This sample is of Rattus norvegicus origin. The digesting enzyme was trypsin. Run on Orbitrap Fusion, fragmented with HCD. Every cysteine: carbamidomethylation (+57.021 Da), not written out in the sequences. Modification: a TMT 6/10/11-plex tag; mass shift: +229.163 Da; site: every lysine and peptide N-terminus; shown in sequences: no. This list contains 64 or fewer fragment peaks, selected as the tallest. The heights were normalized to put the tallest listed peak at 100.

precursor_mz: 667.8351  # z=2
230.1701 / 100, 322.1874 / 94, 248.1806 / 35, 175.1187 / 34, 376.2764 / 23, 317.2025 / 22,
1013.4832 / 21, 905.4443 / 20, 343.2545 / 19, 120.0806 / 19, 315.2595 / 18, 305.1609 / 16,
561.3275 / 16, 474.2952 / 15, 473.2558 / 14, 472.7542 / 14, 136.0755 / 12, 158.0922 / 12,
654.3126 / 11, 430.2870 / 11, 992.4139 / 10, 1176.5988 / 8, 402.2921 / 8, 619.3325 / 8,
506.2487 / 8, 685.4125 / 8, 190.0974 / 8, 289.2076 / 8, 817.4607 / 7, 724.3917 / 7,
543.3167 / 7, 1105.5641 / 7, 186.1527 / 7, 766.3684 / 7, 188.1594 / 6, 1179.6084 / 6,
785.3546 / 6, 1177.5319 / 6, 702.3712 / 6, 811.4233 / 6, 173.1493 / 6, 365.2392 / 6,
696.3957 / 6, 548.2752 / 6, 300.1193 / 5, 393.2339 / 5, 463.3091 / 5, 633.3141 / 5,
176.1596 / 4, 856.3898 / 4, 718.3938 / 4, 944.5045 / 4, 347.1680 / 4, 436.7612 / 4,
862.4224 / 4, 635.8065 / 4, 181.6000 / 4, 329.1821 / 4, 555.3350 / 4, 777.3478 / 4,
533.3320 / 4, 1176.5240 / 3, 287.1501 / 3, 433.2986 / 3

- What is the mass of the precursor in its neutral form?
  The neutral mass is 1333.656 Da, from (m/z − 1.00728) × 2.

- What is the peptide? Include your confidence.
    IMSYSSDFR [near certain]

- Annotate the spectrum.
  175.1187 → y1+
322.1874 → y2+
992.4139 → y8+
343.2545 → b1+
474.2952 → b2+
561.3275 → b3+
724.3917 → b4+
811.4233 → b5+
1013.4832 → b7+
158.0922 → y1-NH3+
305.1609 → y2-NH3+
543.3167 → b3-H2O+
315.2595 → a1+
533.3320 → a3+
696.3957 → a4+
120.0806 → immonium F
136.0755 → immonium Y
230.1701 → whole tag

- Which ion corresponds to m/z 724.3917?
  m/z 724.3917 is b4+: the first 4 residues (IMSY), charge 1+.